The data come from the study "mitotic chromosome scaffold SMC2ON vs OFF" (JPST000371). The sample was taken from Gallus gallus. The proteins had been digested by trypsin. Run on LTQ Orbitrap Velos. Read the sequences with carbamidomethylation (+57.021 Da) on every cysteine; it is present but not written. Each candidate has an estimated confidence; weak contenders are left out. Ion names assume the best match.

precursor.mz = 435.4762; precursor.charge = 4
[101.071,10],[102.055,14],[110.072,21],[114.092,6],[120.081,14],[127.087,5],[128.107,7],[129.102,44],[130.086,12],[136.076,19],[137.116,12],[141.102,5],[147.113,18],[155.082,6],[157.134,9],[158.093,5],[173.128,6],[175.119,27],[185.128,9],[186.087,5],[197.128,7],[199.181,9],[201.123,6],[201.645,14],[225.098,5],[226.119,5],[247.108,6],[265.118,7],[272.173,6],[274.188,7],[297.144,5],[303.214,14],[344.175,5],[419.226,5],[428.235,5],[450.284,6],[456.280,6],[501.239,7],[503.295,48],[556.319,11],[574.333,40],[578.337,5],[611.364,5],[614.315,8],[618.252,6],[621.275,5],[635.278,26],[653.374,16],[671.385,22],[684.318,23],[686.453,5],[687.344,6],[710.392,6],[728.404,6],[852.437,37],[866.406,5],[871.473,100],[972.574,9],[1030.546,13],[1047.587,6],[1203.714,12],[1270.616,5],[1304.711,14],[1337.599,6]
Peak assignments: [(175.12, "y1 +R"), (303.21, "y2 +K"), (201.65, "y3 2+ +V"), (501.24, "b4"), (866.41, "b7 +VEH"), (1337.60, "b11"), (158.09, "y1-NH3"), (428.24, "y7-H2O 2+"), (101.07, "imm Q"), (102.06, "imm E"), (110.07, "imm H")]
Proposed peptide: RSQEVEHLNEDVKR 0.90
Monoisotopic mass: 1737.8758 Da
Backbone bonds with an ion: 5 of 13
Protein match: Nucleoprotein TPR (TPR, A0A8V0ZIK0)
Protein positions: 220-233
Observed mass: 1737.876 Da
Residues the ladder does not order: R1-E4, V5-H7, L8-D11